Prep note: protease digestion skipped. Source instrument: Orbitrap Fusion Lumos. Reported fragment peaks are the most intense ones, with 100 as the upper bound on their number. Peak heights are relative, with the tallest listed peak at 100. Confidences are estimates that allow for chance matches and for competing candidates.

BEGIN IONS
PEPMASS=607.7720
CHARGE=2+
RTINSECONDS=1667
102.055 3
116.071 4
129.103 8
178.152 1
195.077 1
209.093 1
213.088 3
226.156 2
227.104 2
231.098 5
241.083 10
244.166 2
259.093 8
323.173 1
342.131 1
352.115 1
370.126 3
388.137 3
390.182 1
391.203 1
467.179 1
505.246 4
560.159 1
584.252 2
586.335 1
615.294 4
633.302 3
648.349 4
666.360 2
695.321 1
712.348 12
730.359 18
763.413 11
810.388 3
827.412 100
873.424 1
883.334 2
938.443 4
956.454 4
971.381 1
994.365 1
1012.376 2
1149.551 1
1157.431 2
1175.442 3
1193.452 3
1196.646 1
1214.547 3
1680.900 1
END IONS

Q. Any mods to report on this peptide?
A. Yes: oxidation on M8.

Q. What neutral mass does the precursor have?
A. 1213.529 Da [(m/z − 1.00728) × 2].

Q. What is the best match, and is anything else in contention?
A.
  EEEPPQNM(ox)KP 0.99

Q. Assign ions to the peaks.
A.
  827.412 y7
  730.359 y6
  712.348 int PPQNM(ox)K
  763.413 y7-CH4SO
  241.083 b2-H2O
  259.093 b2
  231.098 a2
  505.246 y4
  116.071 y1
  956.454 y8
  615.294 int PQNM(ox)K
  938.443 y8-H2O
  388.137 b3
  370.126 b3-H2O
  102.055 a1
  810.388 y7-NH3
  633.302 y5
  1214.547 parent
  227.104 int EP
  584.252 int PPQNM(ox)
  666.360 y6-CH4SO
  244.166 y2
  226.156 y2-H2O
  390.182 int NM(ox)K
  323.173 int PPQ
  467.179 b4-H2O
  391.203 y3
  971.381 b8
  209.093 int EP-H2O